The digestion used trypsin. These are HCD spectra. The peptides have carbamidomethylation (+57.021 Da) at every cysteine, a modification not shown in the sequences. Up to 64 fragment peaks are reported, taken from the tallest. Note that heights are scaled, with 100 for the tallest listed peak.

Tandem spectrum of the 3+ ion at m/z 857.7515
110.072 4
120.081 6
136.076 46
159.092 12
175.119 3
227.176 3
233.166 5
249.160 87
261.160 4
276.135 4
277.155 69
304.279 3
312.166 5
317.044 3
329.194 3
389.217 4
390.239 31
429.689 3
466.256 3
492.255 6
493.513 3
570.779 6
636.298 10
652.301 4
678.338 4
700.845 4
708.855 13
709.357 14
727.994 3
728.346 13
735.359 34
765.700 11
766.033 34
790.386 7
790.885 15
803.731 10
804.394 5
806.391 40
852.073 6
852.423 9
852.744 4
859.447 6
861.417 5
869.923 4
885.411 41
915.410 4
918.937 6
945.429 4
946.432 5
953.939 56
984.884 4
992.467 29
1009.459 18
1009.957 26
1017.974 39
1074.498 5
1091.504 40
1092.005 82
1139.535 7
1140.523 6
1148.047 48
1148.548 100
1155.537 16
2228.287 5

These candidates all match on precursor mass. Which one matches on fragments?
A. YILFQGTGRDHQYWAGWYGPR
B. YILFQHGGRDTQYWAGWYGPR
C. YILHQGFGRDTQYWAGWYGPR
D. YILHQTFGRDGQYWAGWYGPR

Candidate B: YILFQHGGRDTQYWAGWYGPR. Matching the b and y ions to the spectrum gives 17 for A, 19 for B, 16 for C and 15 for D.

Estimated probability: 99%
Ion assignments:
mz,ion
110.072,Imm-H
120.081,Imm-F
136.076,Imm-Y
159.092,Imm-W
175.119,y1
227.176,internal IL
233.166,internal LF-CO
249.160,a2
261.160,internal LF
276.135,internal FQ
277.155,b2
312.166,y3-NH3
329.194,y3
389.217,internal LFQ
390.239,b3
492.255,y4
678.338,y5
708.855,b12++
709.357,b12++ isotope
735.359,y6
765.700,y19+++
790.386,b13++
806.391,y7
852.073,parent-NH3+++
859.447,b7
885.411,y15++
918.937,b15++
945.429,y16-NH3++
953.939,y16++
992.467,y8
1009.459,y17-NH3++
1009.957,y17-NH3++ isotope
1017.974,y17++
1091.504,y18++
1092.005,y18++ isotope
1139.535,y19-NH3++
1148.047,y19++
1148.548,y19++ isotope
1155.537,y9